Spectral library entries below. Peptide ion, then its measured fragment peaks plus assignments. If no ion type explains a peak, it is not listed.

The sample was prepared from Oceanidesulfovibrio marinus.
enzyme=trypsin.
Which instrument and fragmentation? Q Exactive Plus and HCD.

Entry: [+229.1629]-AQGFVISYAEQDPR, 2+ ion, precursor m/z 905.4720
Mz = 272.171; ab = 100; assignment = y2 | Mz = 1538.767; ab = 14; assignment = b12 | Mz = 175.119; ab = 7; assignment = y1 | Mz = 732.423; ab = 5; assignment = b5 | Mz = 230.170; ab = 5; assignment = intact tag | Mz = 845.507; ab = 5; assignment = b6
Mz = 255.145; ab = 5; assignment = y2-NH3 | Mz = 301.207; ab = 4; assignment = b1 | Mz = 633.355; ab = 4; assignment = b4 | Mz = 429.265; ab = 3; assignment = b2 | Mz = 932.539; ab = 2; assignment = b7 | Mz = 254.160; ab = 2; assignment = y2-H2O
Mz = 273.211; ab = 2; assignment = a1 | Mz = 1166.639; ab = 2; assignment = b9 | Mz = 486.287; ab = 2; assignment = b3 | Mz = 1295.685; ab = 1; assignment = b10 | Mz = 515.256; ab = 1; assignment = y4 | Mz = 605.360; ab = 1; assignment = a4
Posterior probability: 99%